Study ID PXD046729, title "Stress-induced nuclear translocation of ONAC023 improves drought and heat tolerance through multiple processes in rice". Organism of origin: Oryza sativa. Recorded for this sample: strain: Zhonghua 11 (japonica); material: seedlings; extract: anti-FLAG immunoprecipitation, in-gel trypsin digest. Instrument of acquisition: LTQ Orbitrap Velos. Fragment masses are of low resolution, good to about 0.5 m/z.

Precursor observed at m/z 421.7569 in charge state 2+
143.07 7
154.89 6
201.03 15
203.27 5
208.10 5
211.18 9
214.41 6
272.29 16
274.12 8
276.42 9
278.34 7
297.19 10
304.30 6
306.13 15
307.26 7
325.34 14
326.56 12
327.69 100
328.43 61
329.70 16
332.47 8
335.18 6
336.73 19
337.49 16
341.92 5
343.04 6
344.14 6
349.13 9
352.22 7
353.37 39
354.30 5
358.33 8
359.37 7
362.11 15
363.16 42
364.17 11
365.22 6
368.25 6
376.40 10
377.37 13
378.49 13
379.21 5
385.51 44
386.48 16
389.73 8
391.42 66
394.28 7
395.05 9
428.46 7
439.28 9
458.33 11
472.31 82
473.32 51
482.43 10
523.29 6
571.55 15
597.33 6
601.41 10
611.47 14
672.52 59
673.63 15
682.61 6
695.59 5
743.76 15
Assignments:
m/z 274.12: y2 +VR
m/z 458.33: y4 +SP
m/z 571.55: y5 +I
m/z 672.52: y6 +T
m/z 336.73: y6++
m/z 272.29: b2 +K[Acetyl]T
m/z 385.51: b3 +I
m/z 472.31: b4 +S
m/z 353.37: y3-H2O
m/z 368.25: b3-NH3
m/z 386.48: b3 iso1
m/z 673.63: y6 iso1
Shortlist: {"K[Acetyl]TISPVR": "good", "[Acetyl]-KTISPVR": "speculative"}
The doubt is over which residue is modified.
Mods: acetylation on K1; Calculated monoisotopic mass: 841.5022 Da; Intensity explained: 31%